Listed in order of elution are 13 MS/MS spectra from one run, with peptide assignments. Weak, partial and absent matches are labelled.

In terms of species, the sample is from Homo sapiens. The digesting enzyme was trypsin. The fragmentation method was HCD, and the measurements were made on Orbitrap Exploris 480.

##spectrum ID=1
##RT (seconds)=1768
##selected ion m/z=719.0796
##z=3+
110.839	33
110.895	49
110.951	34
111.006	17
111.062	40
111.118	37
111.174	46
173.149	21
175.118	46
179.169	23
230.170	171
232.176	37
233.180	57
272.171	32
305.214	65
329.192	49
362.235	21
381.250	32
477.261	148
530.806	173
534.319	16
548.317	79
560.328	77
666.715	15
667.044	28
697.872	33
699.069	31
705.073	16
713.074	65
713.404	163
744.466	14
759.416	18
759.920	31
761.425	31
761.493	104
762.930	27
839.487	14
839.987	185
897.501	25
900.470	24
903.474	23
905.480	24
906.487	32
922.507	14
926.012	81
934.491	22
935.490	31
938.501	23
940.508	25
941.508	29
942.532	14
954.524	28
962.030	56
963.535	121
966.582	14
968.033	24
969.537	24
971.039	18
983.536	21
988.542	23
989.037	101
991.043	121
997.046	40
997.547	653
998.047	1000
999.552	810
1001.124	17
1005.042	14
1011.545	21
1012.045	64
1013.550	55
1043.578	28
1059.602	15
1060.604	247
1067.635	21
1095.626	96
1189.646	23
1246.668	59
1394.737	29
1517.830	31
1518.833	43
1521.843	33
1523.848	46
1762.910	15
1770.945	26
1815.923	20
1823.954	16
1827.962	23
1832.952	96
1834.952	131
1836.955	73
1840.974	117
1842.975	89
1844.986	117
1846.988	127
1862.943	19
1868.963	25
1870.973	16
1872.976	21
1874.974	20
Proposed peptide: [+304.2071]-GDK[+304.2071]GEP[+15.9949]GEK[+304.2071]GPR (possible, 60%)
Explained peaks: 175.118 y1, 272.171 y2, 329.192 y3, 761.493 y4, 381.250 y4^2, 1060.604 y7, 530.806 y7^2, 1189.646 y8, 1246.668 y9, 839.987 y10^2, 560.328 y10^3, 897.501 y11^2, 362.235 b1, 477.261 b2, 966.582 b4, 1095.626 b5, 548.317 b5^2, 1394.737 b8, 697.872 b8^2, 942.532 b10^2, 744.466 y4-17, 1043.578 y7-17, 1067.635 a5, 713.074 precursor-18^3, 713.404 precursor-17^3, 305.214 whole tag

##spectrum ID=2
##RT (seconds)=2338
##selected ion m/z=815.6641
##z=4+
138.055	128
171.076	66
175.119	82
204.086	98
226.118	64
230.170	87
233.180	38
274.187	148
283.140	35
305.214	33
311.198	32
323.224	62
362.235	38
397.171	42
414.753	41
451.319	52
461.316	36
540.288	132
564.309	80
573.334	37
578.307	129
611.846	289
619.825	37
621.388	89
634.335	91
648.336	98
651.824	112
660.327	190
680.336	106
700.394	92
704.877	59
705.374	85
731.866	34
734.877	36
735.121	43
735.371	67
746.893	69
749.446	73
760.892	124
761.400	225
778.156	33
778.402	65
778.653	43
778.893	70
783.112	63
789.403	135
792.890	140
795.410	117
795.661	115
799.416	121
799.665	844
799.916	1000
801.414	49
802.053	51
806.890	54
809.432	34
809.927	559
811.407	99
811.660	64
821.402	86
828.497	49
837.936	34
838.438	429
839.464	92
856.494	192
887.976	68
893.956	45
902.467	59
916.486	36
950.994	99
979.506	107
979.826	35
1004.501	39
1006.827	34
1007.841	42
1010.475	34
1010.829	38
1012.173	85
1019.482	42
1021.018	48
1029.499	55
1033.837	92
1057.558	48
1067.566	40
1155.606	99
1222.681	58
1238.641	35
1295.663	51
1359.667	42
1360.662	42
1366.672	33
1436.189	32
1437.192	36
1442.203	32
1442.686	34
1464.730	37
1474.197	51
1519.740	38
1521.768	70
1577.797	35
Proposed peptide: [+304.2071]-RGPP[+15.9949]GAP[+15.9949]GEM[+15.9949]GPQGPP[+15.9949]GEP[+15.9949]GFRGAP[+15.9949]GK[+304.2071] (likely, 70%)
Explained peaks: 451.319 y1, 621.388 y3, 311.198 y3^2, 749.446 y5, 1222.681 y9, 611.846 y9^2, 704.877 y11^2, 761.400 y12^2, 809.927 y13^2, 540.288 y13^3, 838.438 y14^2, 902.467 y15^2, 950.994 y16^2, 634.335 y16^3, 979.506 y17^2, 802.053 y21^3, 461.316 b1, 856.494 b6, 1155.606 b9, 578.307 b9^2, 651.824 b10^2, 1359.667 b11, 680.336 b11^2, 792.890 b13^2, 821.402 b14^2, 1019.482 b18^2, 801.414 y13-17^2, 893.956 y15-17^2, 839.464 b6-17, 1238.641 b10-64, 1295.663 b11-64, 1577.797 b14-64, 1010.475 b18-18^2, 828.497 a6, 799.665 precursor-64^4, 811.407 precursor-17^4, 283.140 int. GPQ, 397.171 int. PP[+15.9949]GE, 305.214 whole tag, 705.374 y11^2 iso1, 799.916 precursor-64^4 iso1, 811.660 precursor-17^4 iso1, 1360.662 b11 iso1

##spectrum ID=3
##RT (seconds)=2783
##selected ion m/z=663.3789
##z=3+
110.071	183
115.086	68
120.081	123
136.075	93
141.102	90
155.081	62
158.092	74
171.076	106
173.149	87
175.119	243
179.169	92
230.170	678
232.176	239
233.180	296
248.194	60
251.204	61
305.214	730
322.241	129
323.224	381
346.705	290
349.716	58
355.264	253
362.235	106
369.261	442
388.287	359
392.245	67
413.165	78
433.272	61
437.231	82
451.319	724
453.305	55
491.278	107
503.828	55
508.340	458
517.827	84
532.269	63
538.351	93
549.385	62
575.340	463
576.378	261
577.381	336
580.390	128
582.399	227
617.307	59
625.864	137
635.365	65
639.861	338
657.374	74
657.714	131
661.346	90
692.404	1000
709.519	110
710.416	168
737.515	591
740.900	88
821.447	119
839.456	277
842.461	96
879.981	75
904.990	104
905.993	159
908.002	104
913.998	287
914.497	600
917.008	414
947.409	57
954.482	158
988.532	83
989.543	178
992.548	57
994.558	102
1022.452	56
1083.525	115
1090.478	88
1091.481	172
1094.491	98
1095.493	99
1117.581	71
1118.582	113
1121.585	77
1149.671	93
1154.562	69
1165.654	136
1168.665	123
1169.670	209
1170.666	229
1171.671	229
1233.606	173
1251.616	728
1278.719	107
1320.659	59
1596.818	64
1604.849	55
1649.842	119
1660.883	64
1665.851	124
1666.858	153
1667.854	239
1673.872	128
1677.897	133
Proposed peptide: [+304.2071]-K[+304.2071]PAEDEW[+15.9949]GK[+304.2071] (probable, 90%)
Bonds covered: 8 of 8 | Source protein: Ferritin light chain (FTL, P02792)
Explained peaks: 451.319 y1, 508.340 y2, 710.416 y3, 839.456 y4, 954.482 y5, 1083.525 y6, 1154.562 y7, 1251.616 y8, 737.515 b1, 369.261 b1^2, 453.305 b3^2, 517.827 b4^2, 1149.671 b5, 575.340 b5^2, 1278.719 b6, 639.861 b6^2, 740.900 b7^2, 692.404 y3-18, 821.447 y4-18, 1233.606 y8-18, 617.307 y8-18^2, 709.519 a1, 657.374 precursor-18^3, 994.558 precursor^2, 413.165 int. PAED, 305.214 whole tag, 657.714 precursor-18^3 iso1

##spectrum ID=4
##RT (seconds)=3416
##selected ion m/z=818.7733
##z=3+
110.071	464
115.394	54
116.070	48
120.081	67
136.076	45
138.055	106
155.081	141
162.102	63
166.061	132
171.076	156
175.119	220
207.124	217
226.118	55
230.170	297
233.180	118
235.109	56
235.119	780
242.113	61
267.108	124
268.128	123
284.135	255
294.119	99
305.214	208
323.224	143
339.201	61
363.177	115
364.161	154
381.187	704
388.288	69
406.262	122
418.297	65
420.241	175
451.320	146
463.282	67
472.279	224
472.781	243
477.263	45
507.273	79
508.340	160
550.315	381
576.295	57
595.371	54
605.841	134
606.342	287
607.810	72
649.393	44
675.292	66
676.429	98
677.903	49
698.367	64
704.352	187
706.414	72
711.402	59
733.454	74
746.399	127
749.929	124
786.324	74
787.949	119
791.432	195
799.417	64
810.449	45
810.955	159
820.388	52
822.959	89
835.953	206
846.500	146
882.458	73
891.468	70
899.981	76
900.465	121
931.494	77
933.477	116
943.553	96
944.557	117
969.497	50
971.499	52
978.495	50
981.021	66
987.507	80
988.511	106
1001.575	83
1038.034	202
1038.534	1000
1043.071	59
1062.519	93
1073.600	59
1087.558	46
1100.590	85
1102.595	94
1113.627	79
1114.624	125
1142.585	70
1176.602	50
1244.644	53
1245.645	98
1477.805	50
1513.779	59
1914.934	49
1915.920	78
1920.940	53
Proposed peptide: [+304.2071]-TGP[+15.9949]P[+15.9949]GPSGISGPP[+15.9949]GPP[+15.9949]GPAGK[+304.2071] (possible, 40%)
Explained peaks: 451.320 y1, 508.340 y2, 676.429 y4, 733.454 y5, 846.500 y6, 943.553 y7, 472.279 y7^2, 1113.627 y9, 605.841 y10^2, 406.262 b1, 463.282 b2, 746.399 b5, 987.507 b8, 1100.590 b9, 1244.644 b11, 969.497 b8-18, 305.214 whole tag, 472.781 y7^2 iso1

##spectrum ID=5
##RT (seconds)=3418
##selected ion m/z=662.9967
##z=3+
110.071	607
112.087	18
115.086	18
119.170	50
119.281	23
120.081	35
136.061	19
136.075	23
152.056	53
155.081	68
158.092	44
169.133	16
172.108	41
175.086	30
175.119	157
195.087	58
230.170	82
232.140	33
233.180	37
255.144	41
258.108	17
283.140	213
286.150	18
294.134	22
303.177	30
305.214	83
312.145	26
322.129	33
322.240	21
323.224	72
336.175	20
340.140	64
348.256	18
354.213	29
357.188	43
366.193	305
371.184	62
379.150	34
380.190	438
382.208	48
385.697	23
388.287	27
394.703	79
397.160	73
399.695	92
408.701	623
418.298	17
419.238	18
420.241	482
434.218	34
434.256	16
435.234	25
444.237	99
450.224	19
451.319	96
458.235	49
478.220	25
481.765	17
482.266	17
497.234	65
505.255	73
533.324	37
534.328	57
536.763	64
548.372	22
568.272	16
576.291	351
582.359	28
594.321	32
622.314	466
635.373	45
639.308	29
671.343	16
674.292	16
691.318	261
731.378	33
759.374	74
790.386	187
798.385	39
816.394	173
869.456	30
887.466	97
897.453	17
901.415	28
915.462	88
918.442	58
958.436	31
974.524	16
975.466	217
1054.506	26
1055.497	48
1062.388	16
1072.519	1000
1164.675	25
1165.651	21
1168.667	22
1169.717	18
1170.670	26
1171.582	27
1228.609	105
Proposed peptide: [+304.2071]-DW[+15.9949]HGVPGQVDAAMAGR (likely, 75%)
Explained peaks: 175.119 y1, 232.140 y2, 303.177 y3, 434.218 y4, 505.255 y5, 576.291 y6, 691.318 y7, 790.386 y8, 918.442 y9, 975.466 y10, 1072.519 y11, 536.763 y11^2, 1171.582 y12, 1228.609 y13, 420.241 b1, 622.314 b2, 759.374 b3, 380.190 b3^2, 816.394 b4, 408.701 b4^2, 915.462 b5, 458.235 b5^2, 158.092 y1-17, 286.150 y3-17, 674.292 y7-17, 901.415 y9-17, 958.436 y10-17, 1054.506 y11-18, 1055.497 y11-17, 371.184 b3-18^2, 798.385 b4-18, 399.695 b4-18^2, 897.453 b5-18, 594.321 a2, 731.378 a3, 887.466 a5, 155.081 int. PG, 195.087 int. HG, 258.108 int. DAA, 283.140 int. PGQ, 312.145 int. W[+15.9949]H-28, 340.140 int. W[+15.9949]H, 382.208 int. VPGQ, 397.160 int. W[+15.9949]HG, 497.234 int. PGQVD, 568.272 int. PGQVDA, 110.071 immonium H, 112.087 immonium R-17, 305.214 whole tag

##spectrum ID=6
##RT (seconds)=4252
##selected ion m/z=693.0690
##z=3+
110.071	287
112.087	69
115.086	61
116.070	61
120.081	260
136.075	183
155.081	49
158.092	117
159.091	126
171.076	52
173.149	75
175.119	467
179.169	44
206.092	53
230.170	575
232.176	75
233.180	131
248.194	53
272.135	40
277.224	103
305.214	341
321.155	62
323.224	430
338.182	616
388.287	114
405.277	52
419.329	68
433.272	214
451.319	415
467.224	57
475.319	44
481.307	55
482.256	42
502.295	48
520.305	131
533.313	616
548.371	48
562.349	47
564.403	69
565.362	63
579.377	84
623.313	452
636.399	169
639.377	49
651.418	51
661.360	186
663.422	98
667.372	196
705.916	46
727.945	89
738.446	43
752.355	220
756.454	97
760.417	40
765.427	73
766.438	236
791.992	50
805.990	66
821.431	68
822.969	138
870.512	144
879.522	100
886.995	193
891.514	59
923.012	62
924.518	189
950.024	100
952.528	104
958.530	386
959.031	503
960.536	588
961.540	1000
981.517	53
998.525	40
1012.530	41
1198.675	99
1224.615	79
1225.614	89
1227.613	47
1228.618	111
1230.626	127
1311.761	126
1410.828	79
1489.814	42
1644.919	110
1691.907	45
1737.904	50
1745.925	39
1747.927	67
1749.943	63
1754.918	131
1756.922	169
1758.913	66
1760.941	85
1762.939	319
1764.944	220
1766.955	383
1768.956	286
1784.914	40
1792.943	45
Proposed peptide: [+304.2071]-QSFVLK[+304.2071]E[+14.0157]GVEYR (probable, 85%)
Bonds covered: 10 of 11 | Source protein: Rho GDP-dissociation inhibitor 1 (ARHGDIA, P52565)
Explained peaks: 175.119 y1, 338.182 y2, 467.224 y3, 623.313 y5, 1198.675 y7, 1311.761 y8, 1410.828 y9, 705.916 y9^2, 1644.919 y11, 822.969 y11^2, 433.272 b1, 520.305 b2, 667.372 b3, 766.438 b4, 879.522 b5, 727.945 b7^2, 756.454 b8^2, 805.990 b9^2, 870.512 b10^2, 158.092 y1-17, 321.155 y2-17, 502.295 b2-18, 405.277 a1, 639.377 a3, 738.446 a4, 112.087 immonium R-17, 120.081 immonium F, 136.075 immonium Y, 305.214 whole tag

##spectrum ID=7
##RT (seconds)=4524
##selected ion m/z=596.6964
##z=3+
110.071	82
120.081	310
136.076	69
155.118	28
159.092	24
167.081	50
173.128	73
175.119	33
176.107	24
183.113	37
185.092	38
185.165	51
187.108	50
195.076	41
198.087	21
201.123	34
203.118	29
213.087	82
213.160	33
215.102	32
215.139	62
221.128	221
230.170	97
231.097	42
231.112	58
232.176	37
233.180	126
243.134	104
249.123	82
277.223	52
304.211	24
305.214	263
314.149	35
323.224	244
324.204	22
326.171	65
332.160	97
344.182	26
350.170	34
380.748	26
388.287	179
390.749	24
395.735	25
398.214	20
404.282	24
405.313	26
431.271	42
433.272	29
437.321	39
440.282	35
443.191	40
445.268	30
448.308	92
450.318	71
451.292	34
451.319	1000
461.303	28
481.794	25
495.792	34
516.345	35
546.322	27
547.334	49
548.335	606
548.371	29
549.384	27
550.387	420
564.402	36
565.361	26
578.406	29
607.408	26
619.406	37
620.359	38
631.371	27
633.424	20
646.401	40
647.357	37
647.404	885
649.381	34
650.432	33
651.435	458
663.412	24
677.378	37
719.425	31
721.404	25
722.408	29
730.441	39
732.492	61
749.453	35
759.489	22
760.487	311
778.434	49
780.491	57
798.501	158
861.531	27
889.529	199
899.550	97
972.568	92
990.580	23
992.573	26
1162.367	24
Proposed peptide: K[+304.2071]DVLETFTVK[+304.2071] (probable, 95%)
Bonds covered: 8 of 9 | Source protein: CD9 antigen (CD9, P21926)
Explained peaks: 451.319 y1, 550.387 y2, 651.435 y3, 798.501 y4, 899.550 y5, 548.335 b2, 647.404 b3, 324.204 b3^2, 760.487 b4, 380.748 b4^2, 889.529 b5, 445.268 b5^2, 990.580 b6, 495.792 b6^2, 633.424 y3-18, 780.491 y4-18, 390.749 y4-18^2, 972.568 b6-18, 405.313 a1, 619.406 a3, 732.492 a4, 861.531 a5, 173.128 int. TV-28, 183.113 int. TV-18, 185.165 int. VL-28, 187.108 int. DV-28, 201.123 int. TV, 213.087 int. ET-18, 213.160 int. VL, 215.102 int. DV, 215.139 int. LE-28, 221.128 int. TF-28, 231.097 int. ET, 231.112 int. TF-18, 243.134 int. LE, 249.123 int. TF, 326.171 int. LET-18, 332.160 int. TFT-18, 344.182 int. LET, 350.170 int. TFT, 120.081 immonium F, 305.214 whole tag

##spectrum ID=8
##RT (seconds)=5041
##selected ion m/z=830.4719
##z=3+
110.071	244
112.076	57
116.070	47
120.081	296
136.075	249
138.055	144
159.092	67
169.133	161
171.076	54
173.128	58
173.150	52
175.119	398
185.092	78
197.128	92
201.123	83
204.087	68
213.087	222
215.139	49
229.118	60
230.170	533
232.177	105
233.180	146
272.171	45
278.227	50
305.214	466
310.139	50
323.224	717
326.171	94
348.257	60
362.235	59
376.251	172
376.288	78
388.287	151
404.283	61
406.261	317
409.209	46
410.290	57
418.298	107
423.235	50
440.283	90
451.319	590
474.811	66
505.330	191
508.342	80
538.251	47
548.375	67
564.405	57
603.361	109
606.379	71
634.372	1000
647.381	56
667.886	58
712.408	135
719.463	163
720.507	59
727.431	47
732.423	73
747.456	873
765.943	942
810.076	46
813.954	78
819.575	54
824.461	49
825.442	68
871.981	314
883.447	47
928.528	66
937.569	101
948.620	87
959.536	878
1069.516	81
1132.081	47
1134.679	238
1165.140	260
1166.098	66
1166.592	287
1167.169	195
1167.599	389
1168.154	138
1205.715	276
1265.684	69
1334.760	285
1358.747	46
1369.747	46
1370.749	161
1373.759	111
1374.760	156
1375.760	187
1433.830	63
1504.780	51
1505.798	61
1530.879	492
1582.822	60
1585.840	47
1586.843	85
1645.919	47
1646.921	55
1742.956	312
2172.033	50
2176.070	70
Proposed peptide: [+304.2071]-TVEIPDPVEAGEE[+14.0157]VK[+304.2071]VR (unlikely, 25%); else [+304.2071]-TVEIPDPVEAGEEVK[+304.2071]VR[+14.0157] (unlikely, 20%)
Localization is not certain.
Explained peaks under the best match: 175.119 y1, 948.620 y5, 474.811 y5^2, 1134.679 y7, 1205.715 y8, 603.361 y8^2, 1334.760 y9, 667.886 y9^2, 1433.830 y10, 1530.879 y11, 765.943 y11^2, 1645.919 y12, 1742.956 y13, 871.981 y13^2, 928.528 y14^2, 406.261 b1, 505.330 b2, 634.372 b3, 747.456 b4, 959.536 b6, 606.379 a3, 719.463 a4, 169.133 int. PV-28, 185.092 int. PD-28, 197.128 int. PV, 201.123 int. VE-28, 213.087 int. PD, 229.118 int. VE, 310.139 int. PDP, 326.171 int. IPD, 409.209 int. PDPV, 538.251 int. PDPVE, 305.214 whole tag, 1646.921 y12 iso1

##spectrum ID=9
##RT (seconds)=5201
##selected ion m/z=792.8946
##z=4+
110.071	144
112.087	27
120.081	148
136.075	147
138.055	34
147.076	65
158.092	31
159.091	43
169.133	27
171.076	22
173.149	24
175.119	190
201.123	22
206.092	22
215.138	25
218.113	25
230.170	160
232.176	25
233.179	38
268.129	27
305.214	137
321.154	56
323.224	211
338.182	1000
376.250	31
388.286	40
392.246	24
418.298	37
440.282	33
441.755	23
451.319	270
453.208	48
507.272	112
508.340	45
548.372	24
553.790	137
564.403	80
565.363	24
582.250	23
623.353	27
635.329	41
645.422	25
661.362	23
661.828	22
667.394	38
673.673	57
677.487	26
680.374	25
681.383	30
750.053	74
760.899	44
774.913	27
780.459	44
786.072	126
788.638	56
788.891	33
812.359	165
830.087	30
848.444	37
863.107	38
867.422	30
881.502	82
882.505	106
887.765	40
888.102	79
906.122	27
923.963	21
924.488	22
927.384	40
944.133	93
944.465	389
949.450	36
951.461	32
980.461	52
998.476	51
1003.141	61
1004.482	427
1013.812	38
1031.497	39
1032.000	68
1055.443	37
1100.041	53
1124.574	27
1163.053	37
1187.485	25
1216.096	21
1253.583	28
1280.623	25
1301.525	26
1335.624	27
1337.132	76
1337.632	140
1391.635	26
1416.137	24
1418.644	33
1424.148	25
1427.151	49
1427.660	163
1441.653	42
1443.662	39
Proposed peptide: [+304.2071]-SDQSRLDSELK[+304.2071]NMQDMVEDYR selected as M+1 (confident, 98%)
Bonds covered: 14 of 20 | Source protein: Keratin, type II cytoskeletal 1 (KRT1, P04264)
Explained peaks: 175.119 y1, 338.182 y2, 453.208 y3, 582.250 y4, 812.359 y6, 927.384 y7, 1055.443 y8, 1031.497 y14^2, 887.765 y19^3, 392.246 b1, 507.272 b2, 635.329 b3, 553.790 b7^2, 661.828 b9^2, 623.353 b11^3, 661.362 b12^3, 786.072 b15^3, 944.133 b19^3, 998.476 b20^3, 158.092 y1-17, 321.154 y2-17, 112.087 immonium R-17, 136.075 immonium Y, 305.214 whole tag, 888.102 y19^3 iso1, 944.465 b19^3 iso1, 1032.000 y14^2 iso1

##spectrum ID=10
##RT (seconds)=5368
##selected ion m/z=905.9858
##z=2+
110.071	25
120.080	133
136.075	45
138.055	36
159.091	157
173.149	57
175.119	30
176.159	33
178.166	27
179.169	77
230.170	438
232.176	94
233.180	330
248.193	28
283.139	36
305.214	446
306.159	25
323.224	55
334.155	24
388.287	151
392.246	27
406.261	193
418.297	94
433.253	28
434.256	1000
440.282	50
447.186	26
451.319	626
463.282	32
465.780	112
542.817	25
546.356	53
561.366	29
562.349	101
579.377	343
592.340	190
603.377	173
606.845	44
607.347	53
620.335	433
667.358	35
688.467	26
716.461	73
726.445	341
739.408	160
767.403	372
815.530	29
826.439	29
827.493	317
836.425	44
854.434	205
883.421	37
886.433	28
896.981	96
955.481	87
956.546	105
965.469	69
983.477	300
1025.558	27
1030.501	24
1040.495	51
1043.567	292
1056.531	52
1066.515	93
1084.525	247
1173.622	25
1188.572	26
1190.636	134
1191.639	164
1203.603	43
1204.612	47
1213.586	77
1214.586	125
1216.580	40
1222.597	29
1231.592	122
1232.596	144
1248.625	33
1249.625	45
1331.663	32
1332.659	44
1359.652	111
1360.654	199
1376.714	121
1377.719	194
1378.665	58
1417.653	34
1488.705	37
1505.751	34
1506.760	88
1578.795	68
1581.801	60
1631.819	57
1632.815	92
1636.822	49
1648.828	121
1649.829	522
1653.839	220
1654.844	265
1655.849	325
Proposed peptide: [+304.2071]-EWFSETFQK[+304.2071] selected as M+1 (confident, 99%)
Bonds covered: 8 of 8 | Source protein: Apolipoprotein C-I (APOC1, P02654)
Explained peaks: 451.319 y1, 579.377 y2, 726.445 y3, 827.493 y4, 1043.567 y6, 1190.636 y7, 1376.714 y8, 434.256 b1, 620.335 b2, 767.403 b3, 854.434 b4, 983.477 b5, 1084.525 b6, 1231.592 b7, 1359.652 b8, 561.366 y2-18, 562.349 y2-17, 1025.558 y6-18, 836.425 b4-18, 965.469 b5-18, 1066.515 b6-18, 1213.586 b7-18, 406.261 a1, 592.340 a2, 739.408 a3, 826.439 a4, 955.481 a5, 1056.531 a6, 1203.603 a7, 1331.663 a8, 306.159 int. WF-28, 334.155 int. WF, 120.080 immonium F, 159.091 immonium W, 305.214 whole tag, 1191.639 y7 iso1, 1204.612 a7 iso1, 1214.586 b7-18 iso1, 1232.596 b7 iso1, 1332.659 a8 iso1, 1360.654 b8 iso1, 1377.719 y8 iso1

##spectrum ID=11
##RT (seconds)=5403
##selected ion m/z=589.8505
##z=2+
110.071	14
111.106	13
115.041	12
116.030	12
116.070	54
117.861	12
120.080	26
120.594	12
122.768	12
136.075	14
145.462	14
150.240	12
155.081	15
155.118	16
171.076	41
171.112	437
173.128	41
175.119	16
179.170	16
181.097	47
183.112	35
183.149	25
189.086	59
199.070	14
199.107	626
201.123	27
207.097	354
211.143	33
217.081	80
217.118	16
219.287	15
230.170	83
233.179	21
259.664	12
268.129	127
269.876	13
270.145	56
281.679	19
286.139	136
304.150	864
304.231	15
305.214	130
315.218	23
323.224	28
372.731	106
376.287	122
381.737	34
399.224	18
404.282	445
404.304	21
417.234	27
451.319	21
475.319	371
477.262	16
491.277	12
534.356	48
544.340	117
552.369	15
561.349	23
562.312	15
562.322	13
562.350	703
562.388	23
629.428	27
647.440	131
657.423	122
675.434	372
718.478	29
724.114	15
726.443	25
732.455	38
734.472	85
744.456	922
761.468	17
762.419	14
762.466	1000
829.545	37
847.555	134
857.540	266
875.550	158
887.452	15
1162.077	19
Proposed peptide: [+304.2071]-VASISLPTS (confident, 99%)
Bonds covered: 7 of 8 | Source protein: Serine protease 1 (PRSS1, P00760) | Specificity: one end was not made by the enzyme
Explained peaks: 207.097 y2, 304.150 y3, 417.234 y4, 404.282 b1, 475.319 b2, 562.350 b3, 675.434 b4, 762.466 b5, 875.550 b6, 189.086 y2-18, 286.139 y3-18, 399.224 y4-18, 544.340 b3-18, 657.423 b4-18, 744.456 b5-18, 857.540 b6-18, 376.287 a1, 534.356 a3, 647.440 a4, 734.472 a5, 847.555 a6, 171.112 int. PT-28, 173.128 int. SI-28, 181.097 int. PT-18, 183.112 int. SI-18, 183.149 int. LP-28, 199.107 int. PT, 201.123 int. SI, 211.143 int. LP, 305.214 whole tag

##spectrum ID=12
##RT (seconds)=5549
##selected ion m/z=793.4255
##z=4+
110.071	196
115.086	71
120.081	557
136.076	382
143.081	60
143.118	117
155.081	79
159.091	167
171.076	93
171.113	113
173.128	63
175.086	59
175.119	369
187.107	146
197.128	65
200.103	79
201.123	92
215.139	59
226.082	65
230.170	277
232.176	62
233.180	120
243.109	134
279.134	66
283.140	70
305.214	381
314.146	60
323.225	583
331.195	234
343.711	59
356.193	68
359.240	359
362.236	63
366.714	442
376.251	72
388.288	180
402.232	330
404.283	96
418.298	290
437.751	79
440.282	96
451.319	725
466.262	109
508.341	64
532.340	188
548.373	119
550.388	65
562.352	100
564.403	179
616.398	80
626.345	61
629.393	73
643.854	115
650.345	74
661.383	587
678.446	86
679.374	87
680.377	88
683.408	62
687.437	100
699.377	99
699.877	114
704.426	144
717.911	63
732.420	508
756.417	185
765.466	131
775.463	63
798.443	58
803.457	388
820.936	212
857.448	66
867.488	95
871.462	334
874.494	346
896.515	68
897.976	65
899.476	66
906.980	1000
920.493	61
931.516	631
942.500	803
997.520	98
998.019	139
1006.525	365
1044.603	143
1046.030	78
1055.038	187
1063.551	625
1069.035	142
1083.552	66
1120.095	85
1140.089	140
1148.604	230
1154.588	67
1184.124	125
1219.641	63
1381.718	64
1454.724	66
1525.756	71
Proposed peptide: [+304.2071]-LNEAAAGLNQAATELVQASRGTPQDLAR selected as M+1 (confident, 99%)
Bonds covered: 20 of 27 | Source protein: Talin-1 (TLN1, Q9Y490)
Explained peaks: 175.119 y1, 359.240 y3, 699.377 y6, 857.448 y8, 650.345 y12^2, 699.877 y13^2, 756.417 y14^2, 820.936 y15^2, 871.462 y16^2, 906.980 y17^2, 942.500 y18^2, 1006.525 y19^2, 1063.551 y20^2, 1120.095 y21^2, 1148.604 y22^2, 1184.124 y23^2, 1219.641 y24^2, 418.298 b1, 532.340 b2, 661.383 b3, 732.420 b4, 803.457 b5, 874.494 b6, 931.516 b7, 1044.603 b8, 1083.552 y10-17, 1154.588 y11-17, 1381.718 y13-17, 897.976 y17-18^2, 997.520 y19-18^2, 998.019 y19-17^2, 1055.038 y20-17^2, 1140.089 y22-17^2, 704.426 a4, 775.463 a5, 115.086 int. AA-28, 143.081 int. AA, 143.118 int. GL-28, 171.113 int. GL, 200.103 int. QA, 243.109 int. NQ, 314.146 int. NQA, 356.193 int. LNQ, 305.214 whole tag

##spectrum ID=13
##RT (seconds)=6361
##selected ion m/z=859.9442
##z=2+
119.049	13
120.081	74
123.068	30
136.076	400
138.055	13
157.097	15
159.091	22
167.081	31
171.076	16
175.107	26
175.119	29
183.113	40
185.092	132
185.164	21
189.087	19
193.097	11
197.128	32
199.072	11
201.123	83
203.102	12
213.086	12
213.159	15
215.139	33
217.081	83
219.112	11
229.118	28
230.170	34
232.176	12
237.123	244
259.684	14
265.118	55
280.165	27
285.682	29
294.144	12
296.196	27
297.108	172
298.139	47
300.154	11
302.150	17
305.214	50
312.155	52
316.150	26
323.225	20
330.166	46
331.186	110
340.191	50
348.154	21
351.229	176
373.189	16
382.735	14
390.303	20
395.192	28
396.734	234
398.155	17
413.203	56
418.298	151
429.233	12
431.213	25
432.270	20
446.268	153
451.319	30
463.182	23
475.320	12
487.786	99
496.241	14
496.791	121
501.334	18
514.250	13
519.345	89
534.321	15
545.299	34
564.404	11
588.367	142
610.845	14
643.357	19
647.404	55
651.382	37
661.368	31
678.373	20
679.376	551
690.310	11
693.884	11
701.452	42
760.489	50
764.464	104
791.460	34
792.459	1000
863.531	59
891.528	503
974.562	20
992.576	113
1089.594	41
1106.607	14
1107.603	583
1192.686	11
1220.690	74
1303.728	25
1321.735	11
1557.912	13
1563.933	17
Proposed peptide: [+304.2071]-LTC[+57.0215]LVTDLTTYD (confident, 99%)
Bonds covered: 10 of 11 | Specificity: one end was not made by the enzyme
Explained peaks: 297.108 y2, 398.155 y3, 418.298 b1, 519.345 b2, 679.376 b3, 792.459 b4, 891.528 b5, 992.576 b6, 1107.603 b7, 1220.690 b8, 1321.735 b9, 501.334 b2-18, 661.368 b3-18, 974.562 b6-18, 1089.594 b7-18, 1303.728 b9-18, 390.303 a1, 651.382 a3, 764.464 a4, 863.531 a5, 1192.686 a8, 175.107 int. TT-28, 183.113 int. VT-18, 185.092 int. TT-18, 185.164 int. LV-28, 189.087 int. TD-28, 197.128 int. LT-18, 199.072 int. TD-18, 201.123 int. VT, 203.102 int. TT, 213.159 int. LV, 215.139 int. LT, 217.081 int. TD, 229.118 int. DL, 237.123 int. TY-28, 265.118 int. TY, 298.139 int. VTD-18, 312.155 int. TDL-18, 316.150 int. VTD, 330.166 int. TDL, 373.189 int. C[+57.0215]LV, 429.233 int. LVTD, 431.213 int. TDLT, 136.076 immonium Y, 305.214 whole tag